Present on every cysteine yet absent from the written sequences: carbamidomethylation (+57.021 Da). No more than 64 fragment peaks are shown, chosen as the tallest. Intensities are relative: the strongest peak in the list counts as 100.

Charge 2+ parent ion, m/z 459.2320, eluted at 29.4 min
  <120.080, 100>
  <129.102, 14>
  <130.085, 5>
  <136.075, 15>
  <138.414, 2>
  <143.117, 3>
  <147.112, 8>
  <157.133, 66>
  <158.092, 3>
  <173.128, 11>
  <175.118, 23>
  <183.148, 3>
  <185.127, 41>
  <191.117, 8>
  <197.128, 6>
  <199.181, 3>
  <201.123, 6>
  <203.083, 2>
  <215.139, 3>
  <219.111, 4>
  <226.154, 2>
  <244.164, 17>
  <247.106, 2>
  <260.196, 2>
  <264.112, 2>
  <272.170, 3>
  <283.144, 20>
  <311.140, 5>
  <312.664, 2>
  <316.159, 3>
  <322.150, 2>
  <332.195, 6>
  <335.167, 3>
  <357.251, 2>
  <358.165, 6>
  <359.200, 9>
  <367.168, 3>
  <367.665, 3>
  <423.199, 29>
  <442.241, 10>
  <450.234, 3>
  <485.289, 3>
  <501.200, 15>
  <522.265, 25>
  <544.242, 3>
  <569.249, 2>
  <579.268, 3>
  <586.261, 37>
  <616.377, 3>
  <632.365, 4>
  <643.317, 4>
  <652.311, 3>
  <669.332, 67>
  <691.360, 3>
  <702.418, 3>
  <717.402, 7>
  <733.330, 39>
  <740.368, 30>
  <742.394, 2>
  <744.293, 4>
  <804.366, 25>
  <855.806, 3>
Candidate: LAFYTM(+15.99)R, probability 0.99
Chemical formula: C42H64N10O11S; Calculated monoisotopic mass: 916.4477 Da; Bond coverage: 6 of 6; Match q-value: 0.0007; Protein: Eukaryotic translation initiation factor 3 subunit B (eif-3.B, Q9XWI6); Taxon: Caenorhabditis elegans
Fragment annotation:
  <120.080, 100> F immonium
  <129.102, 14> unassigned
  <130.085, 5> unassigned
  <136.075, 15> Y immonium
  <138.414, 2> unassigned
  <143.117, 3> unassigned
  <147.112, 8> unassigned
  <157.133, 66> a2
  <158.092, 3> y1-NH3
  <173.128, 11> unassigned
  <175.118, 23> y1
  <183.148, 3> unassigned
  <185.127, 41> b2
  <191.117, 8> int(AF-CO)
  <197.128, 6> unassigned
  <199.181, 3> unassigned
  <201.123, 6> unassigned
  <203.083, 2> unassigned
  <215.139, 3> unassigned
  <219.111, 4> int(AF)
  <226.154, 2> unassigned
  <244.164, 17> unassigned
  <247.106, 2> unassigned
  <260.196, 2> unassigned
  <264.112, 2> unassigned
  <272.170, 3> unassigned
  <283.144, 20> int(FY-CO)
  <311.140, 5> int(FY)
  <312.664, 2> unassigned
  <316.159, 3> unassigned
  <322.150, 2> y2
  <332.195, 6> b3
  <335.167, 3> y5-CH4SO++
  <357.251, 2> unassigned
  <358.165, 6> y5-H2O++
  <359.200, 9> y3-CH4SO
  <367.168, 3> y5++
  <367.665, 3> unassigned
  <423.199, 29> y3
  <442.241, 10> unassigned
  <450.234, 3> unassigned
  <485.289, 3> unassigned
  <501.200, 15> unassigned
  <522.265, 25> y4-CH4SO
  <544.242, 3> unassigned
  <569.249, 2> unassigned
  <579.268, 3> unassigned
  <586.261, 37> y4
  <616.377, 3> unassigned
  <632.365, 4> unassigned
  <643.317, 4> unassigned
  <652.311, 3> unassigned
  <669.332, 67> y5-CH4SO
  <691.360, 3> unassigned
  <702.418, 3> unassigned
  <717.402, 7> unassigned
  <733.330, 39> y5
  <740.368, 30> y6-CH4SO
  <742.394, 2> unassigned
  <744.293, 4> unassigned
  <804.366, 25> y6
  <855.806, 3> unassigned

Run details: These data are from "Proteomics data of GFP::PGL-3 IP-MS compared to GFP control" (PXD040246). Sample: Caenorhabditis elegans. The proteins underwent trypsin digestion. Precursors were fragmented using HCD; instrument: Orbitrap Exploris 480.